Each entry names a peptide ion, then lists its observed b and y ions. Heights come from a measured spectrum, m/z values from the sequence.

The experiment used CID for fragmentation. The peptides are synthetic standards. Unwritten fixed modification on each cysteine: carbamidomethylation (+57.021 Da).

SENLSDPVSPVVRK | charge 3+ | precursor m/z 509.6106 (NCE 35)
685.436 <0.02> [y6]
655.875 <1.00> [y12++]
646.268 <0.03> [b6]
598.404 <0.13> [y5]
542.311 <0.25> [y10++]
498.795 <0.04> [y9++]
444.209 <0.06> [b4]
441.282 <0.14> [y8++]
343.221 <0.03> [y6++]
331.125 <0.04> [b3]
299.705 <0.02> [y5++]
217.082 <0.13> [b2]

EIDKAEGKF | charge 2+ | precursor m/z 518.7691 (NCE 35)
871.452 <0.50> [b8]
794.404 <0.67> [y7]
743.357 <0.08> [b7]
686.336 <0.52> [b6]
679.377 <0.26> [y6]
557.293 <0.06> [b5]
551.282 <0.38> [y5]
486.256 <1.00> [b4]
480.245 <0.24> [y4]
454.248 <0.30> [y8++]
436.230 <0.68> [b8++]
397.706 <0.27> [y7++]
372.182 <0.06> [b7++]
358.161 <0.05> [b3]
351.203 <0.91> [y3]
343.671 <0.32> [b6++]
340.192 <0.42> [y6++]
294.181 <0.09> [y2]
276.145 <0.02> [y5++]
243.632 <0.18> [b4++]
243.134 <0.14> [b2]
240.626 <0.05> [y4++]
166.086 <0.29> [y1]

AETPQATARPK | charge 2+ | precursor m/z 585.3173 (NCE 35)
969.548 <0.05> [y9]
926.469 <0.16> [b9]
868.500 <0.32> [y8]
771.447 <0.07> [y7]
770.368 <0.02> [b8]
699.331 <0.02> [b7]
643.389 <0.18> [y6]
598.283 <0.02> [b6]
572.352 <0.14> [y5]
549.799 <0.02> [y10++]
527.246 <0.03> [b5]
485.277 <0.76> [y9++]
471.304 <0.09> [y4]
463.738 <0.04> [b9++]
434.754 <1.00> [y8++]
400.267 <0.07> [y3]
386.227 <0.02> [y7++]
302.135 <0.06> [b3]
244.166 <0.05> [y2]
201.087 <0.04> [b2]

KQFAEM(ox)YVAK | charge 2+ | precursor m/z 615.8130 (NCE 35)
1102.524 <0.63> [y9]
1084.513 <0.23> [b9]
1013.476 <0.31> [b8]
974.465 <0.80> [y8]
914.408 <0.11> [b7]
827.397 <0.34> [y7]
756.360 <0.23> [y6]
751.344 <0.06> [b6]
627.317 <0.17> [y5]
604.309 <0.09> [b5]
551.766 <0.23> [y9++]
542.760 <1.00> [b9++]
480.282 <0.14> [y4]
475.266 <0.06> [b4]
457.707 <0.09> [b7++]
414.202 <0.03> [y7++]
404.229 <0.11> [b3]
317.218 <0.09> [y3]
257.161 <0.09> [b2]
218.150 <0.14> [y2]

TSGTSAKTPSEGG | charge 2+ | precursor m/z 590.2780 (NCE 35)
1047.495 <0.11> [b11]
991.469 <0.48> [y11]
934.448 <0.14> [y10]
918.453 <0.20> [b10]
833.400 <1.00> [y9]
831.421 <0.05> [b9]
746.368 <0.64> [y8]
734.368 <0.71> [b8]
675.331 <0.73> [y7]
633.320 <0.22> [b7]
552.762 <0.38> [b12++]
547.236 <0.40> [y6]
539.754 <0.09> [y12++]
524.251 <0.98> [b11++]
505.225 <0.19> [b6]
496.238 <0.17> [y11++]
467.727 <0.03> [y10++]
459.730 <0.04> [b10++]
446.188 <0.64> [y5]
434.188 <0.08> [b5]
417.204 <0.05> [y9++]
416.214 <0.17> [b9++]
367.688 <0.01> [b8++]
349.135 <0.02> [y4]
347.156 <0.21> [b4]
262.103 <0.04> [y3]
246.108 <0.03> [b3]
189.087 <0.10> [b2]

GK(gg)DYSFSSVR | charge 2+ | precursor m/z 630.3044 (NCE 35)
1085.490 <0.08> [b9]
986.421 <0.03> [b8]
960.442 <1.00> [y8]
899.389 <0.08> [b7]
845.415 <0.53> [y7]
812.357 <0.14> [b6]
682.352 <0.56> [y6]
665.289 <0.10> [b5]
601.794 <0.28> [y9++]
595.320 <0.30> [y5]
578.257 <0.16> [b4]
543.249 <0.02> [b9++]
448.251 <0.30> [y4]
415.194 <0.20> [b3]
361.219 <0.13> [y3]
300.167 <0.18> [b2]
274.187 <0.03> [y2]

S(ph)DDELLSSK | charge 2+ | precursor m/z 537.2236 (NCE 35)
927.334 <0.02> [b8]
840.302 <0.07> [b7]
791.415 <0.08> [y7]
753.270 <0.13> [b6]
676.388 <0.13> [y6]
640.186 <0.12> [b5]
547.345 <0.18> [y5]
527.102 <0.06> [b4]
453.724 <0.05> [y8++]
434.261 <0.37> [y4]
398.060 <0.02> [b3]
321.177 <1.00> [y3]
283.033 <0.03> [b2]
234.145 <0.15> [y2]

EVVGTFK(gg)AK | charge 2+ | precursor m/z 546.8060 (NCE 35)
946.499 <0.05> [b8]
875.462 <0.04> [b7]
864.494 <0.54> [y7]
765.425 <1.00> [y6]
708.404 <0.20> [y5]
633.324 <0.03> [b6]
607.356 <0.60> [y4]
486.256 <0.05> [b5]
482.285 <0.03> [y8++]
473.753 <0.01> [b8++]
460.288 <0.25> [y3]
438.235 <0.03> [b7++]
432.751 <1.00> [y7++]
385.208 <0.02> [b4]
383.216 <0.10> [y6++]
354.706 <0.02> [y5++]
328.187 <0.09> [b3]
229.118 <0.21> [b2]
218.150 <0.10> [y2]

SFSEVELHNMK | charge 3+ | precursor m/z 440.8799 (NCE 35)
642.339 <0.01> [y5]
617.300 <0.02> [y10++]
543.766 <1.00> [y9++]
529.255 <0.01> [y4]
500.250 <0.02> [y8++]
322.140 <0.05> [b3]
235.108 <0.14> [b2]

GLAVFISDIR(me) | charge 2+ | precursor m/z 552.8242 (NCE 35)
934.536 <0.09> [y8]
916.514 <0.09> [b9]
863.499 <0.17> [y7]
803.430 <0.09> [b8]
764.430 <1.00> [y6]
688.403 <0.22> [b7]
617.362 <0.36> [y5]
601.371 <0.38> [b6]
524.313 <0.04> [y9++]
504.278 <0.46> [y4]
488.287 <0.32> [b5]
467.771 <0.12> [y8++]
432.253 <0.04> [y7++]
417.246 <0.29> [y3]
382.719 <0.01> [y6++]
341.218 <0.34> [b4]
302.219 <0.12> [y2]
242.150 <0.23> [b3]
189.135 <0.03> [y1]
171.113 <0.04> [b2]

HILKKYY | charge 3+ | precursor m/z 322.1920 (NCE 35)
620.424 <0.04> [b5]
601.334 <0.04> [y4]
492.329 <0.11> [b4]
473.239 <0.22> [y3]
414.255 <0.36> [y6++]
392.247 <0.80> [b6++]
364.234 <0.20> [b3]
357.713 <0.13> [y5++]
345.145 <0.11> [y2]
310.716 <1.00> [b5++]
301.171 <0.44> [y4++]
251.150 <0.49> [b2]
246.668 <0.07> [b4++]
237.123 <0.02> [y3++]
182.081 <0.40> [y1]

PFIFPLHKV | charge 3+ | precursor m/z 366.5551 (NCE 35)
852.477 <0.03> [b7]
740.445 <0.07> [y6]
715.418 <0.04> [b6]
602.334 <0.25> [b5]
593.377 <0.41> [y5]
505.281 <0.74> [b4]
500.803 <0.89> [y8++]
496.324 <0.30> [y4]
490.789 <0.21> [b8++]
427.268 <0.72> [y7++]
426.742 <0.04> [b7++]
383.240 <1.00> [y3]
358.213 <0.96> [b3]
297.192 <0.52> [y5++]
248.666 <0.08> [y4++]
246.181 <0.22> [y2]
245.128 <0.30> [b2]
192.124 <0.06> [y3++]
118.086 <0.06> [y1]

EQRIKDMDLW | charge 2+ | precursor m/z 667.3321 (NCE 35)
1129.567 <1.00> [b9]
1016.483 <0.29> [b8]
920.455 <0.22> [y7]
807.371 <0.33> [y6]
602.811 <0.02> [y9++]
565.287 <0.22> [b9++]
564.249 <0.04> [y4]
538.781 <0.01> [y8++]
527.294 <0.24> [b4]
508.745 <0.19> [b8++]
460.731 <0.04> [y7++]
451.232 <0.01> [b7++]
414.210 <0.08> [b3]
328.198 <0.03> [b5++]
318.181 <0.05> [y2]
205.097 <0.26> [y1]